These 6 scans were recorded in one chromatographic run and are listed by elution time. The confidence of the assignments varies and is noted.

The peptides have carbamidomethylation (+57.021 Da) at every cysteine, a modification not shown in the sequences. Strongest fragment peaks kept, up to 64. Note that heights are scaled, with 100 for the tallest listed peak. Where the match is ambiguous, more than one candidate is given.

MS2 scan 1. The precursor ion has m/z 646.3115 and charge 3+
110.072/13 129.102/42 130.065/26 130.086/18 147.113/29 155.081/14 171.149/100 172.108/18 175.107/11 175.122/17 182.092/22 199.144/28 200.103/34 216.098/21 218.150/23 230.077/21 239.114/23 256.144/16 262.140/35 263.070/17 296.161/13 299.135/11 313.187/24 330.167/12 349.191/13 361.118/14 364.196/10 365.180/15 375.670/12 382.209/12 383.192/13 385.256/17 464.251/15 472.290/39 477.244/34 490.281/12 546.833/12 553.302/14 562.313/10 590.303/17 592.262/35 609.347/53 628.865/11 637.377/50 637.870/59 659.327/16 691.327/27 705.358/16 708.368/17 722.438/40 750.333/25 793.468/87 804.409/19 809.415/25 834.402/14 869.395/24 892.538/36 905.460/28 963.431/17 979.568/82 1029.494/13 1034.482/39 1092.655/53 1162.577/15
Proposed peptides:
1. VVNDMSQKAEELDGAMAK via the M+1 peak - 99%
Chemical formula: C79H134N22O30S2
Monoisotopic mass: 1934.9078 Da
Bond coverage: 10 of 17
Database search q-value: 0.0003
Peaks accounted for:
171.149: a2
129.102: y1-H2O
1034.482: y10
477.244: y5
147.113: y1
199.144: b2
750.333: b14-NH3++
869.395: y16++
313.187: b3
218.150: y2
130.086: y1-NH3
705.358: y7
1162.577: y11
361.118: internal-NDM
834.402: y8
349.191: y3
296.161: b3-NH3

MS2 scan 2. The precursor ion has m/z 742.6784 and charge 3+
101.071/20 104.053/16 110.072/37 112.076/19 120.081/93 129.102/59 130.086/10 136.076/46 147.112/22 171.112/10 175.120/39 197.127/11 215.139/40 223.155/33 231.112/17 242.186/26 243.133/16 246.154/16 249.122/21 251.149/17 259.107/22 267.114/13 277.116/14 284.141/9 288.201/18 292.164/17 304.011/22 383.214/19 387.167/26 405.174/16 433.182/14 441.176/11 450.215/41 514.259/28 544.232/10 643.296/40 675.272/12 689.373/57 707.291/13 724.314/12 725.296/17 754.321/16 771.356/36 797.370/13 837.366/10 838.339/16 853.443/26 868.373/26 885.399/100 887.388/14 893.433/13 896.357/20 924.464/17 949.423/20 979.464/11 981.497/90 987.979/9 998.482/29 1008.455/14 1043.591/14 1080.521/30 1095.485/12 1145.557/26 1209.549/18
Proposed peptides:
1. EIYKNN[+0.9840]EGMFINQEMHAR via the M+1 peak - 45%
2. EIYKN[+0.9840]NEGMFINQEMHAR via the M+1 peak - 45%
Peaks accounted for (best match):
885.399: y7
120.081: imm F
136.076: imm Y
215.139: a2
643.296: y5
175.120: y1
110.072: imm H
771.356: y6
998.482: y8
514.259: y4
868.373: y7-NH3
1145.557: y9
249.122: y4-NH3++
949.423: b8
101.071: imm Q
383.214: y3
292.164: internal-YK
246.154: y2
104.053: imm M
754.321: y6-NH3
243.133: b2
837.366: y14-H2O++

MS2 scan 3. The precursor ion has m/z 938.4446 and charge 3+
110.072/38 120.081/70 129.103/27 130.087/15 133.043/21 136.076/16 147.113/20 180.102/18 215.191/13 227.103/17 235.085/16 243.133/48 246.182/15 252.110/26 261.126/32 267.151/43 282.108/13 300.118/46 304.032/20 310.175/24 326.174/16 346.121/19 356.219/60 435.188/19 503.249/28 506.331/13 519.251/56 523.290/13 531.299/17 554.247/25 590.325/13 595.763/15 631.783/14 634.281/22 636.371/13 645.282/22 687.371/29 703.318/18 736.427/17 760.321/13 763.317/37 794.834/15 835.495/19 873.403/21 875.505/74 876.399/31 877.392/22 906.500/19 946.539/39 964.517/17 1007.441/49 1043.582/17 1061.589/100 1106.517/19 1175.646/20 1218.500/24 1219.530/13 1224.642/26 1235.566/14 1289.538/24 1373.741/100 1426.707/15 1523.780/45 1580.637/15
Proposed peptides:
1. HNKYCGICGQAPSDYPEVTEFLVK via the M+1 peak - 99%
Chemical formula: C124H186N32O39S2
Monoisotopic mass: 2811.2996 Da
Bond coverage: 13 of 23
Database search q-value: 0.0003
Peaks accounted for:
1061.589: y9
120.081: imm F
300.118: internal-PSD
1523.780: y13
946.539: y8-H2O
110.072: imm H
129.103: y1-H2O
252.110: b2
1224.642: y10
1289.538: b11
1218.500: b10
645.282: b11++
873.403: b7
133.043: imm C(cam)
147.113: y1
346.121: internal-CGQ
835.495: y7
736.427: y6
1043.582: y9-H2O
531.299: y9++
136.076: imm Y
235.085: b2-NH3
326.174: internal-PEV
246.182: y2
794.834: b14++
130.087: y1-NH3
1426.707: y12
282.108: internal-PSD-H2O
506.331: y4
760.321: b6

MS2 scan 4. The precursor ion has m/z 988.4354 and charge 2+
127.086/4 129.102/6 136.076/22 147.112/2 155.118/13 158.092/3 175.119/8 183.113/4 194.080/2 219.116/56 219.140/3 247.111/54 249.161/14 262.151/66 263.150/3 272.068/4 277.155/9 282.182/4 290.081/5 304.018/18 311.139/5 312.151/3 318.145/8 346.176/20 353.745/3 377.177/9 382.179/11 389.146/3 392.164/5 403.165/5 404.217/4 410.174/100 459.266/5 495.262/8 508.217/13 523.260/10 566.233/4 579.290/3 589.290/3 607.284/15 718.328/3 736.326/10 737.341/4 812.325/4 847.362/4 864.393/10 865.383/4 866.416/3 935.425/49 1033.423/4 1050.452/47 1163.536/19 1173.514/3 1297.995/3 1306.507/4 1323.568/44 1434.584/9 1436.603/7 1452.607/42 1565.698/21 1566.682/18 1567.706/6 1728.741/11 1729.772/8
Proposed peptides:
1. M[+15.9949]VYIECIDAQEVMDSR via the M+1 peak - 99%
Chemical formula: C81H131N21O30S3
Monoisotopic mass: 1973.8533 Da
Bond coverage: 14 of 15
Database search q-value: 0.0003
Peaks accounted for:
410.174: b3
262.151: y2
219.116: a2
247.111: b2
935.425: y8
1050.452: y9
1323.568: y11
1452.607: y12
136.076: imm Y
1565.698: y13
346.176: b3-CH4SO
1163.536: y10
607.284: y5
249.161: internal-YI-CO
508.217: y4
382.179: a3
1728.741: y14
523.260: b4
736.326: y6
864.393: y7
377.177: y3
277.155: internal-YI
495.262: a4
175.119: y1
403.165: internal-IEC
392.164: b3-H2O
290.081: internal-EC
847.362: y7-NH3
1033.423: y9-NH3
272.068: internal-EC-H2O
183.113: b2-CH4SO
812.325: b6
158.092: y1-NH3
389.146: internal-CID

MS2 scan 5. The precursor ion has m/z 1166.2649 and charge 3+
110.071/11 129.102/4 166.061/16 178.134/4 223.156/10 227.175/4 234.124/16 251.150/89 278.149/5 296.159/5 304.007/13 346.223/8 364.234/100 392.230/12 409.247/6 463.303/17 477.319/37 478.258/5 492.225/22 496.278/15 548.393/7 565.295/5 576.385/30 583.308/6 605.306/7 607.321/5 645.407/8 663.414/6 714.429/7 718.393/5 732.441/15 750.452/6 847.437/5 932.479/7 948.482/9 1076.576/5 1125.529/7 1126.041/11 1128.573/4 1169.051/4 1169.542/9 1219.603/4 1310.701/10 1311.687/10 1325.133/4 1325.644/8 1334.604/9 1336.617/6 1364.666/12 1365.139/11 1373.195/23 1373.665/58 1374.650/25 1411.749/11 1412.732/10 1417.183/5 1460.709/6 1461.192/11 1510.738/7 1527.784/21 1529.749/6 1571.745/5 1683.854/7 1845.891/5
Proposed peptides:
1. IHLLVSSPPTISPCFYGVDTPHKTELICANK via the M+2 peak - 99%
Chemical formula: C157H248N40O46S2
Monoisotopic mass: 3493.7738 Da
Bond coverage: 18 of 30
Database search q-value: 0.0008
Peaks accounted for:
364.234: b3
251.150: b2
477.319: b4
576.385: b5
492.225: y4
463.303: internal-HLLV
732.441: b7-H2O
496.278: internal-PPTIS
1364.666: y24-NH3++
1411.749: y12
1126.041: y19++ iso1
110.071: imm H
223.156: a2
1310.701: y11
1169.542: y20++ iso1
948.482: y8
346.223: b3-H2O
645.407: b6-H2O
1125.529: y19++
548.393: a5
605.306: y5
750.452: b7
409.247: internal-PPTI
663.414: b6
278.149: internal-PPT-H2O
847.437: y7
296.159: internal-PPT
1076.576: y9
1845.891: y16
718.393: y6
607.321: y10++
227.175: internal-LL
129.102: y1-H2O
1169.051: y20++

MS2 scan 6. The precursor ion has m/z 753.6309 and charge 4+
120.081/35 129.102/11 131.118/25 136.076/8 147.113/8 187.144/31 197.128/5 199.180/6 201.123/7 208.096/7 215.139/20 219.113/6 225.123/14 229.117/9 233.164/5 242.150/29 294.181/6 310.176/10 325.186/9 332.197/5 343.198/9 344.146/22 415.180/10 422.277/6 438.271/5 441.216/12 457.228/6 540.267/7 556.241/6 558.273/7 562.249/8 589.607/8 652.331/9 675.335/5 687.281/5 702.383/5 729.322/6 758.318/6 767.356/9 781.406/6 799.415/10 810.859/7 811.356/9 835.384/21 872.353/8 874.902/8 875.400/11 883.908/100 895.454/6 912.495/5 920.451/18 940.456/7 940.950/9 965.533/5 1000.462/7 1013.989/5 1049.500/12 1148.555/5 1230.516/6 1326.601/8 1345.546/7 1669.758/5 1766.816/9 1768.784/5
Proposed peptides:
1. LQTLIDDIAFLPPVKDDDKNAMDMYK via the M+2 peak - 99%
Chemical formula: C134H213N31O43S2
Monoisotopic mass: 3008.4875 Da
Bond coverage: 18 of 25
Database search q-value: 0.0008
Peaks accounted for:
883.908: y15++
120.081: imm F
187.144: internal-TL-CO
242.150: b2
344.146: y5++
835.384: y14++
215.139: internal-TL
225.123: b2-NH3
1049.500: y18++
441.216: y3
129.102: y1-H2O
875.400: y15-NH3++
415.180: internal-DDIA
799.415: b7
310.176: y2
325.186: b3-H2O
940.950: y16++ iso1
343.198: b3
1766.816: y15
229.117: internal-ID
652.331: internal-PPVKDD
147.113: y1
589.607: y15+++
136.076: imm Y
872.353: y7
874.902: y15-H2O++
1000.462: y8
201.123: internal-ID-CO
940.456: y16++
1345.546: y11
219.113: internal-AF
556.241: y4
758.318: y6
457.228: internal-LIDD
781.406: b7-H2O
422.277: internal-PPVK
294.181: internal-PPV
1230.516: y10
438.271: b4-H2O
1669.758: y14
965.533: b9-H2O
687.281: y5
197.128: internal-PV
912.495: b8
332.197: internal-IAF
1013.989: y17++

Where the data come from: Sample from Helicobacter cinaedi CCUG 18818 = ATCC BAA-847. Proteome of Helicobacter cinaedi strain BAA-847 was profiled under standard culture conditions and after 24 h infection of M1-type macrophages derived from donor blood, to find proteins linked to pathogenicity and foam cell formation. Experimental condition: strain: ATCC BAA-847. Enzyme: trypsin. Measured on Q Exactive HF.